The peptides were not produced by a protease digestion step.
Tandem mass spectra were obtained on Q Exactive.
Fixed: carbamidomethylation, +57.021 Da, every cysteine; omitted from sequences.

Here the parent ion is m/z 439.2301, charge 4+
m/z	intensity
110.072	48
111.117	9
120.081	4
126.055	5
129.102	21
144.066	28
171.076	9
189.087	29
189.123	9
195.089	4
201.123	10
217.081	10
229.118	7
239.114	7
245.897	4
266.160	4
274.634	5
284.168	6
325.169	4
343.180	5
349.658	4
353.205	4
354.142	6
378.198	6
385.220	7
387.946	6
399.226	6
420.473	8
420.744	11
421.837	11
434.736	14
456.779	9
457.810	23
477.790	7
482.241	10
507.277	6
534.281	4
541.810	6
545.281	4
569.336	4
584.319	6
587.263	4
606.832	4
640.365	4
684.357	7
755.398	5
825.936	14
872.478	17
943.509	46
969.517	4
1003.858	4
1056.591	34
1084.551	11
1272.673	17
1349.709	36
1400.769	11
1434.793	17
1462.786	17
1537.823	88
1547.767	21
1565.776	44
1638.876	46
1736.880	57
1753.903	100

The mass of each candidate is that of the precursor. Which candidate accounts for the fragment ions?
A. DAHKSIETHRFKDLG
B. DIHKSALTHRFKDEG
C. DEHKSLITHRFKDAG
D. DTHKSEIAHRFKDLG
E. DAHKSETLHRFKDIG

Answer: D, DTHKSEIAHRFKDLG.

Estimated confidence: 99%
Peak annotations:
189.12 → y2+
872.48 → y7+
943.51 → y8+
1056.59 → y9+
1272.67 → y11+
1400.77 → y12+
1537.82 → y13+
1638.88 → y14+
217.08 → b2+
354.14 → b3+
482.24 → b4+
349.66 → b6++
1565.78 → b13+
584.32 → y10-H2O++
1547.77 → b13-H2O+
189.09 → a2+
1753.90 → prec+
201.12 → internal DL-CO
229.12 → internal DL
239.11 → internal TH
266.16 → internal HK
569.34 → internal HRFK
110.07 → imm H
120.08 → imm F